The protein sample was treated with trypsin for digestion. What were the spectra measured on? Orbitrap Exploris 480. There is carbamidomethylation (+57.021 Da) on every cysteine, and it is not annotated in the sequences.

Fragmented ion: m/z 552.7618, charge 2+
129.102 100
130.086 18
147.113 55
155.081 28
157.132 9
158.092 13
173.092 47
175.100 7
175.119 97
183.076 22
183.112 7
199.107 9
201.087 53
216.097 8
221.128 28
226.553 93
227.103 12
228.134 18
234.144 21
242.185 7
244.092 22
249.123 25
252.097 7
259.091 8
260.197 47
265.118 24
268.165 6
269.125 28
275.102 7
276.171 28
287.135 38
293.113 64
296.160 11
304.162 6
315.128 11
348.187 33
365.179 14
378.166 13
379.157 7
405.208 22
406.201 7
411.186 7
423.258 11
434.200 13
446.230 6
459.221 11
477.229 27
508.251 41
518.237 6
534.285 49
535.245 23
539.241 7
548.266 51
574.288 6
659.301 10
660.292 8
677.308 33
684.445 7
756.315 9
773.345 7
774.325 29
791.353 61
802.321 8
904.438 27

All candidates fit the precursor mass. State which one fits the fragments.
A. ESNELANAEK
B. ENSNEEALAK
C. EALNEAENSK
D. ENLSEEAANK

Option C. Matched b and y fragment ions: 1 for A, 2 for B, 9 for C and 3 for D.

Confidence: 0.99
Fragment matches:
129.102	y1-18
791.353	y7
147.113	y1
201.087	b2
548.266	y5
173.092	a2
677.308	y6
348.187	y3
774.325	y7-17
904.438	y8
477.229	y4
183.076	b2-18
234.144	y2
130.086	y1-17
459.221	y4-18
315.128	internal NEA
296.160	b3-18
659.301	y6-18
773.345	y7-18
539.241	b5-18
411.186	b4-17